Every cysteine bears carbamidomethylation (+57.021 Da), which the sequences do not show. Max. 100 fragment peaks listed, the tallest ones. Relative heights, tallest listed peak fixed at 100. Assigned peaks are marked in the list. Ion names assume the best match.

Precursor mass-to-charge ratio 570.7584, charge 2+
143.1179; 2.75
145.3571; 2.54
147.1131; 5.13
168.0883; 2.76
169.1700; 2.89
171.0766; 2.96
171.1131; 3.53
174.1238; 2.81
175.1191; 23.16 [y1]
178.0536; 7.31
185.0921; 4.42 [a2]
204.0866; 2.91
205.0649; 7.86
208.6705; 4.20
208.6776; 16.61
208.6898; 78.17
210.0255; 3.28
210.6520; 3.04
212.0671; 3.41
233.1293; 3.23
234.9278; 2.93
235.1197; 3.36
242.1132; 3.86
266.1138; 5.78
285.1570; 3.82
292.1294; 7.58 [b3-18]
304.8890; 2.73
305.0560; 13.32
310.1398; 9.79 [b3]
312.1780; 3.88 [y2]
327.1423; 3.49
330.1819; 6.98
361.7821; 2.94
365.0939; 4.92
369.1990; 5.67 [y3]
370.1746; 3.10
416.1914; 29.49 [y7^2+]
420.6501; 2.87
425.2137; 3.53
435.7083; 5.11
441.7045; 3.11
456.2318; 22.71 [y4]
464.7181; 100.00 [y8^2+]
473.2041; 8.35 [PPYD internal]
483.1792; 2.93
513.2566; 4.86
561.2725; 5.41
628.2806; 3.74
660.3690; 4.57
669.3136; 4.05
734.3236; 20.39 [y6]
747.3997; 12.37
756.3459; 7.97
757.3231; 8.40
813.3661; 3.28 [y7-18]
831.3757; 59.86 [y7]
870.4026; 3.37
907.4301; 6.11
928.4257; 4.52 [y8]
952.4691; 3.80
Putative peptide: (-17.03)-QTPPYDSGHR
Est. probability: 0.99
Modifications: cyclisation to pyroglutamate on the N-terminus
Calculated mass: 1139.4996 Da
Error: +2.3 ppm
Bond coverage: 7 of 9

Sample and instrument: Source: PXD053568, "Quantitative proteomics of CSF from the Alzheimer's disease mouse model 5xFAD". Material from Mus musculus was analysed. The study tests how amyloid pathology in the 5xFAD Alzheimer's disease mouse model changes the cerebrospinal fluid proteome, using an improved CSF collection method. CSF from 7-month-old 5xFAD mice and wild-type littermates (n = 5 each) was analysed by label-free LC-MS/MS with both data-dependent and data-independent acquisition. Conditions of this sample: material: cerebrospinal fluid. The proteins were cleaved with trypsin. Measured on Q Exactive HF (HCD).